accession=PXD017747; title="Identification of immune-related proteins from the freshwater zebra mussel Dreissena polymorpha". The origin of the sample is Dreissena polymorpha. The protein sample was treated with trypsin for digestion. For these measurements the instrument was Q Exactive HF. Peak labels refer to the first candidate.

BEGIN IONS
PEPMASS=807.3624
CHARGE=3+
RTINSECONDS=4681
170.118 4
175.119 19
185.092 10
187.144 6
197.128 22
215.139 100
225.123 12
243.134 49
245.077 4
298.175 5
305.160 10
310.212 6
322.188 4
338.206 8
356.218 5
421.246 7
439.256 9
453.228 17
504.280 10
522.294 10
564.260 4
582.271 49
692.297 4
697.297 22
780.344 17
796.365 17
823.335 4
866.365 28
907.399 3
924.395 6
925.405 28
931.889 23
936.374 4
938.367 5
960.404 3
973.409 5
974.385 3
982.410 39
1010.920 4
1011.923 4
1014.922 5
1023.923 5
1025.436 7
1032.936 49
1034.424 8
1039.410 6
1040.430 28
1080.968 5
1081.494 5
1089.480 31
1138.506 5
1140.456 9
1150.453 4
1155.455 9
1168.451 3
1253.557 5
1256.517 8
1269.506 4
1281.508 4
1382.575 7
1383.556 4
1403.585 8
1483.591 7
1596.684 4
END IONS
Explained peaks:
  175.12 y1 +R
  322.19 y2 +F
  453.23 y3 +M
  582.27 y4 +E
  697.30 y5 +D
  796.37 y6 +V
  925.41 y7 +E
  1040.43 y8 +D
  1155.46 y9 +D
  1256.52 y10 +T
  1403.59 y11 +F
  780.34 y12 2+ +R
  866.37 y14 2+ +GD
  931.89 y15 2+ +M
  982.41 y16 2+ +T
  1032.94 y17 2+ +T
  1089.48 y18 2+ +L
  243.13 b2 +EL
  356.22 b3 +L
  305.16 y2-NH3
  564.26 y4-H2O
  907.40 y7-H2O
  973.41 y16-H2O 2+
  1023.92 y17-H2O 2+
  1080.97 y18-NH3 2+
  225.12 b2-H2O
  338.21 b3-H2O
  439.26 b4-H2O
  215.14 a2
  245.08 DE internal
Putative peptide: ELLTTMGDRFTDDEVDEMFR
Confidence: high
Runners-up: none
PTMs: none | Molecular formula: C102H158N26O38S2 | Mass error: -0.7 ppm | Intensity explained: 75% | Bonds covered: 17 of 19 | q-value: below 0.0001 | Measured neutral mass: 2419.065 Da